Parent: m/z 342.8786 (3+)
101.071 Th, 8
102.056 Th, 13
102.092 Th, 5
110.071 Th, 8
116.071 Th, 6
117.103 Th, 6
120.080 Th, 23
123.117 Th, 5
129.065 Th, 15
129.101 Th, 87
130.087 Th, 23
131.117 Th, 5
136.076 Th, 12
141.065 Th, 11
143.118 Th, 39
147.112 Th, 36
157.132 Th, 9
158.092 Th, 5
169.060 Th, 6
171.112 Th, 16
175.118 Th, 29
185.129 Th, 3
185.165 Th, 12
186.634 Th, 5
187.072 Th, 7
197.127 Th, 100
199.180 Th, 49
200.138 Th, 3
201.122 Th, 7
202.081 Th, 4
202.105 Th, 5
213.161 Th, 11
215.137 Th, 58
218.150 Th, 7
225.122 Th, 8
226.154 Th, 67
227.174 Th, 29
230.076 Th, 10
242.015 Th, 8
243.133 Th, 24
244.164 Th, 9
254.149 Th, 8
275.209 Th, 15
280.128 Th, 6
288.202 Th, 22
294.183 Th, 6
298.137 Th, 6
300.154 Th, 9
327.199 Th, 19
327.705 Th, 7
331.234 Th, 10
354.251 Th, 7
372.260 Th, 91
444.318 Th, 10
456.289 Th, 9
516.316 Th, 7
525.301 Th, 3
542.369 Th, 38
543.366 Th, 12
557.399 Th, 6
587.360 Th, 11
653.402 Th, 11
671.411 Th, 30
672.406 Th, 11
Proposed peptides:
1. ELIEGLPKK (99%)
Theoretical neutral mass: 1025.6121 Da
Explained intensity: 41%
Bond coverage: 6 of 8
Neutral mass: 1025.614 Da
Stretches of unproven order: E1-L2, G5-L6
Explained peaks:
- a1, 102.056
- y1-H2O, 129.101
- y1-NH3, 130.087
- y1, 147.112
- y3²⁺, 186.634
- a2, 215.137
- b2-H2O, 225.122
- b2, 243.133
- y2, 275.209
- internal IEG, 300.154
- y6-H2O²⁺, 327.199
- y3-H2O, 354.251
- y3, 372.260
- y5, 542.369
- y6-H2O, 653.402
- y6, 671.411

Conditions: The origin of the sample is Arabidopsis thaliana. Sample details: strain: Col-0; material: seedling nuclei; time: 15-day-old seedlings; medium: MS medium with 1% sucrose; extract: nuclear protein extract. The digesting enzyme was trypsin. The instrument used was Q Exactive Plus.